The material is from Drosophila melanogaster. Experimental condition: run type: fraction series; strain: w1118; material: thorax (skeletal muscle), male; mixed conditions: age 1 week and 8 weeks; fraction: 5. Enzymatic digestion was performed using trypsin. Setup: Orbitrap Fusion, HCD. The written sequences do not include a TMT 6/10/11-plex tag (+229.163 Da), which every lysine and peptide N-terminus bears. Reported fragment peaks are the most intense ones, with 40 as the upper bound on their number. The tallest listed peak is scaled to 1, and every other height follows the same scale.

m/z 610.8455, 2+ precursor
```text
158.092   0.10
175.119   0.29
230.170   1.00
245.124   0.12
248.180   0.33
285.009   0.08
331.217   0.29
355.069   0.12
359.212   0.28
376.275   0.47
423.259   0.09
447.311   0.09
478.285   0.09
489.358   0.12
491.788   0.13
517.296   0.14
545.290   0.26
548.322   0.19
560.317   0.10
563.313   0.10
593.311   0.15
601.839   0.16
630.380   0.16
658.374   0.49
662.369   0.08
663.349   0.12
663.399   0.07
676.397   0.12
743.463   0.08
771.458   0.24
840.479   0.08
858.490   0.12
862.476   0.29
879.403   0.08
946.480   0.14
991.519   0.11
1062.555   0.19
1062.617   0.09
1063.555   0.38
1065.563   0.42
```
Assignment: EWLLSTSR
Reliability: very strong, 99%
Modifications: only the fixed ones
Calculated monoisotopic mass: 1219.6764 Da
Share of listed intensity explained: 54%
Backbone bonds with an ion: 6 of 7
Protein: Muscle-specific protein 300 kDa (Msp300, M9MRD1)
Position in protein: 11454-11461
Observed mass: 1219.676 Da
Order not fixed by the main ion series: T6-S7
Labelled peaks:
```text
158.092   0.10 <y1-NH3>
175.119   0.29 <y1>
230.170   1.00 <cleaved tag>
245.124   0.12 <y2-NH3>
248.180   0.33 <n/a>
285.009   0.08 <n/a>
331.217   0.29 <a1>
355.069   0.12 <n/a>
359.212   0.28 <b1>
376.275   0.47 <n/a>
423.259   0.09 <n/a>
447.311   0.09 <n/a>
478.285   0.09 <n/a>
489.358   0.12 <n/a>
491.788   0.13 <n/a>
517.296   0.14 <a2>
545.290   0.26 <b2>
548.322   0.19 <n/a>
560.317   0.10 <n/a>
563.313   0.10 <y5>
593.311   0.15 <n/a>
601.839   0.16 <prec-H2O^2>
630.380   0.16 <a3>
658.374   0.49 <b3>
662.369   0.08 <n/a>
663.349   0.12 <n/a>
663.399   0.07 <n/a>
676.397   0.12 <y6>
743.463   0.08 <a4>
771.458   0.24 <b4>
840.479   0.08 <b5-H2O>
858.490   0.12 <b5>
862.476   0.29 <y7>
879.403   0.08 <n/a>
946.480   0.14 <n/a>
991.519   0.11 <n/a>
1062.555   0.19 <n/a>
1062.617   0.09 <n/a>
1063.555   0.38 <n/a>
1065.563   0.42 <n/a>
```